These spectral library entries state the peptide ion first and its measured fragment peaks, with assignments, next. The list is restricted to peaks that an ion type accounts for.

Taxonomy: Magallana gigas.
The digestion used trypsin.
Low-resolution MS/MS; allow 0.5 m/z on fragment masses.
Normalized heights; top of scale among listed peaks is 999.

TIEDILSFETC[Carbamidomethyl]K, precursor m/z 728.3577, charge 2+
408.25 ... 199 <y_3+>
459.22 ... 128 <b_4+>
537.20 ... 291 <y_4+>
544.29 ... 106 <a_5+>
554.25 ... 236 <b_5-H2O+>
572.30 ... 217 <b_5+>
621.29 ... 120 <y_10++>
667.35 ... 311 <b_6-H2O+>
678.11 ... 75 <y_11++>
684.24 ... 414 <y_5+>
719.22 ... 526 <parent-H2O++>
753.39 ... 78 <y_6-H2O+>
754.36 ... 91 <b_7-H2O+>
771.34 ... 999 <y_6+>
884.37 ... 841 <y_7+>
885.40 ... 159 <y_7+ M+1>
901.44 ... 109 <b_8-H2O+>
997.45 ... 110 <y_8+>
1030.40 ... 87 <b_9-H2O+>
1048.54 ... 128 <b_9+>
1112.48 ... 160 <y_9+>
1241.49 ... 451 <y_10+>
1242.56 ... 113 <y_10+ M+1>
P(correct): 99%

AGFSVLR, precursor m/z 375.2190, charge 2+
120.15 ... 81 <immonium F>
175.15 ... 225 <y_1+>
276.23 ... 125 <b_3+>
288.29 ... 120 <y_2+>
311.31 ... 540 <y_5++>
363.33 ... 100 <b_4+>
366.31 ... 999 <parent-H2O++>
387.40 ... 160 <y_3+>
444.31 ... 59 <b_5-H2O+>
462.24 ... 58 <b_5+>
474.33 ... 393 <y_4+>
621.41 ... 184 <y_5+>
678.39 ... 46 <y_6+>
P(correct): 99%

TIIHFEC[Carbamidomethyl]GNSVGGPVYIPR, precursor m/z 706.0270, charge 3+
372.96 ... 248 <y_6++>
548.23 ... 195 <y_4+>
630.01 ... 275 <b_11++>
649.53 ... 319 <b_12-H2O++>
686.67 ... 226 <b_13++>
688.44 ... 445 <y_13++>
744.42 ... 245 <y_6+>
801.55 ... 192 <y_7+>
858.43 ... 999 <y_8+>
859.43 ... 388 <y_8+ M+1>
866.60 ... 230 <b_16++>
922.71 ... 146 <b_17++>
P(correct): 99%